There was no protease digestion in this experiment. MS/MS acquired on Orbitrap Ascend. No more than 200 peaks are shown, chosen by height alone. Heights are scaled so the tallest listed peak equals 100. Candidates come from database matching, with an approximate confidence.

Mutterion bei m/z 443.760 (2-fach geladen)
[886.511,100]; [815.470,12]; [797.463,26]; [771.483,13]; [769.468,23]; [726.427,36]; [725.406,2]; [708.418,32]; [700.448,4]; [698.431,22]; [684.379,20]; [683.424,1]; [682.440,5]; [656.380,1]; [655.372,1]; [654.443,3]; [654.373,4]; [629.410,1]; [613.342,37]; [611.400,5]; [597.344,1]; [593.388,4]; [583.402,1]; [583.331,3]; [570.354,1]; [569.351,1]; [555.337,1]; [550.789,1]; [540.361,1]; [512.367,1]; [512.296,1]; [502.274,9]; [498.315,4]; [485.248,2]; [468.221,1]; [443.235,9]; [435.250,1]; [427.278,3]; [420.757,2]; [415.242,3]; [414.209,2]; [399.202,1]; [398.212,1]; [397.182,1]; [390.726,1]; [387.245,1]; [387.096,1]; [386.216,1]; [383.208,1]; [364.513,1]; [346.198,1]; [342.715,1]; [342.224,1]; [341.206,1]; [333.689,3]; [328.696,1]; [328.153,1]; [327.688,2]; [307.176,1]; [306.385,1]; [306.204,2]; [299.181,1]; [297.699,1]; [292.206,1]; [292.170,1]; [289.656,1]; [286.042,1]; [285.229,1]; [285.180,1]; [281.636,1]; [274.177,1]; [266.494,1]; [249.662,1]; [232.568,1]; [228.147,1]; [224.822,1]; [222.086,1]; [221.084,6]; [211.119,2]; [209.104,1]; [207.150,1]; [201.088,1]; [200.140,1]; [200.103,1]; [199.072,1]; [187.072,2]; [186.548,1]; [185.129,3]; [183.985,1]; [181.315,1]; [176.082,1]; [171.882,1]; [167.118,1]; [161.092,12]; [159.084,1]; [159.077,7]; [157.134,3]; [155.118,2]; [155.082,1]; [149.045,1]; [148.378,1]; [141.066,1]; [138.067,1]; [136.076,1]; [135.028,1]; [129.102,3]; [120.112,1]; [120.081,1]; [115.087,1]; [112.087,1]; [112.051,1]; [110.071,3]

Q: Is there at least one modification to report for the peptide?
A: No reportable modification.

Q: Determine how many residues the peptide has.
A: 9 residues.

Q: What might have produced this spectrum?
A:
#1 DAARAKIAA, probability 0.99

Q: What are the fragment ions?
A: 886.511 [precursor+]; 613.342 [b_6+]; 726.427 [b_7+]; 708.418 [b_7-H2O+]; 797.463 [b_8+]; 769.468 [a_8+]; 698.431 [a_7+]; 771.483 [y_8+]; 161.092 [y_2+]; 159.077 [a_2+]; 700.448 [y_7+]; 427.278 [ARAK internal]; 185.129 [IA internal]; 157.134 [IA-CO internal]; 414.209 [b_4+]; 187.072 [b_2+]; 485.248 [b_5+]; 435.250 [precursor-NH3++]; 629.410 [y_6+]; 468.221 [b_5-NH3+]; 683.424 [y_7-NH3+]; 386.216 [a_4+]; 274.177 [y_3+]; 307.176 [b_6++]; 228.147 [AR internal]; 390.726 [b_8-NH3++]; 200.140 [AK internal]; 299.181 [AAR internal]; 397.182 [b_4-NH3+]; 112.087 [imm R-NH3]